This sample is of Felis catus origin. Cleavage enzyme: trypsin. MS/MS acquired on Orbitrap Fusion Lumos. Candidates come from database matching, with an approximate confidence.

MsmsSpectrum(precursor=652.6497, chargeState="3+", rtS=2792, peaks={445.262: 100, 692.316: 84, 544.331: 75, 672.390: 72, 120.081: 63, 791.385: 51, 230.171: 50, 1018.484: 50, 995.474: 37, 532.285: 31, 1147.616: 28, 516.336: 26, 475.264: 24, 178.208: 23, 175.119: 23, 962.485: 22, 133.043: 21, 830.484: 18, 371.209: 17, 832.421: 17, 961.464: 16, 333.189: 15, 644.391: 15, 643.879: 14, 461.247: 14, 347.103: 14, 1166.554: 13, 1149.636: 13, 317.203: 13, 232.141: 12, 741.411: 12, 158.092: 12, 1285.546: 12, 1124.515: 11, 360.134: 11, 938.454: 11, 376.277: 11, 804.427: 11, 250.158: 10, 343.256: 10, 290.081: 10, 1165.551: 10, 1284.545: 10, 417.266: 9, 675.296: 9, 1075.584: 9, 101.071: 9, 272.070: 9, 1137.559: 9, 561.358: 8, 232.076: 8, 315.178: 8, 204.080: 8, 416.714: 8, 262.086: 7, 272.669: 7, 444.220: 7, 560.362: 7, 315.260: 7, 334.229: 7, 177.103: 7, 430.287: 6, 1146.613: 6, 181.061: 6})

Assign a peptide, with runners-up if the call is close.
[+229.1629]-SQVQC[+57.0215]EGFVC[+57.0215]AQTGR
Estimated probability: 0.99
Alternative assignments: nothing close

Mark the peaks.
- 175.119: y(1)+
- 232.141: y(2)+
- 333.189: y(3)+
- 461.247: y(4)+
- 532.285: y(5)+
- 692.316: y(6)+
- 791.385: y(7)+
- 938.454: y(8)+
- 995.474: y(9)+
- 1124.515: y(10)+
- 1284.545: y(11)+
- 317.203: b(1)+
- 445.262: b(2)+
- 544.331: b(3)+
- 672.390: b(4)+
- 832.421: b(5)+
- 961.464: b(6)+
- 1018.484: b(7)+
- 1165.551: b(8)+
- 158.092: y(1)-NH3+
- 315.178: y(3)-H2O+
- 444.220: y(4)-NH3+
- 675.296: y(6)-NH3+
- 417.266: a(2)+
- 516.336: a(3)+
- 644.391: a(4)+
- 804.427: a(5)+
- 1137.559: a(8)+
- 204.080: internal-C[+57.0215]A-CO
- 232.076: internal-C[+57.0215]A
- 262.086: internal-C[+57.0215]E-CO
- 272.070: internal-C[+57.0215]E-H2O
- 290.081: internal-C[+57.0215]E
- 347.103: internal-C[+57.0215]EG
- 360.134: internal-C[+57.0215]AQ
- 101.071: Q immonium
- 120.081: F immonium
- 133.043: C(cam) immonium
- 230.171: cleaved tag
- 1166.554: b(8)+ 13C
- 1285.546: y(11)+ 13C